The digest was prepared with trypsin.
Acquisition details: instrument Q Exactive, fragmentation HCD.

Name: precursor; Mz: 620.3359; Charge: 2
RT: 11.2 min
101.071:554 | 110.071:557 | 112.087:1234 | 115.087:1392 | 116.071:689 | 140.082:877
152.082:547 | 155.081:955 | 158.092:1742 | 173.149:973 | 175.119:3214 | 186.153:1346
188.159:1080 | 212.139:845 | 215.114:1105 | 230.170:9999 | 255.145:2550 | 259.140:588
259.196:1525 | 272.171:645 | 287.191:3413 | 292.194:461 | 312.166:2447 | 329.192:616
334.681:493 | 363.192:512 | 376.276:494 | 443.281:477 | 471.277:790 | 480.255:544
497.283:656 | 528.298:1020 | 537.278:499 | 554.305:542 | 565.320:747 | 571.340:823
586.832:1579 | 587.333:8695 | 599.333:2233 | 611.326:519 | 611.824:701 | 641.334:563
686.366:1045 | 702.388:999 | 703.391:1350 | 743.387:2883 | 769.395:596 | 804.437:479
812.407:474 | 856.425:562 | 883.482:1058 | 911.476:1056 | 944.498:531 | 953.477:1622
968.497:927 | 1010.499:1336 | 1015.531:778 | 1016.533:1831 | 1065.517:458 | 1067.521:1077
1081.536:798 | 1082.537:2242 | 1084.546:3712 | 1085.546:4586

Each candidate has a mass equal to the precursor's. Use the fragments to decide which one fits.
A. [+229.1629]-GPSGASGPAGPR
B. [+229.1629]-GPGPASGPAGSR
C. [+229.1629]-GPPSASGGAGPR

[+229.1629]-GPSGASGPAGPR, labeled A. Number of matched b and y ions: 17 for A, 4 for B and 8 for C.

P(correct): 0.99
Fragment annotation:
m/z 112.087: immonium R-NH3
m/z 158.092: y1-NH3
m/z 175.119: y1
m/z 230.170: intact tag
m/z 255.145: y2-NH3
m/z 259.196: a1
m/z 272.171: y2
m/z 287.191: b1
m/z 312.166: y3-NH3
m/z 329.192: y3
m/z 443.281: a3
m/z 471.277: b3
m/z 480.255: y5-NH3
m/z 497.283: y5
m/z 528.298: b4
m/z 537.278: y6-NH3
m/z 554.305: y6
m/z 571.340: a5
m/z 599.333: b5
m/z 611.326: parent-H2O²⁺
m/z 611.824: parent-NH3²⁺
m/z 641.334: y7
m/z 686.366: b6
m/z 743.387: b7
m/z 769.395: y9
m/z 856.425: y10
m/z 883.482: a9
m/z 911.476: b9
m/z 953.477: y11
m/z 968.497: b10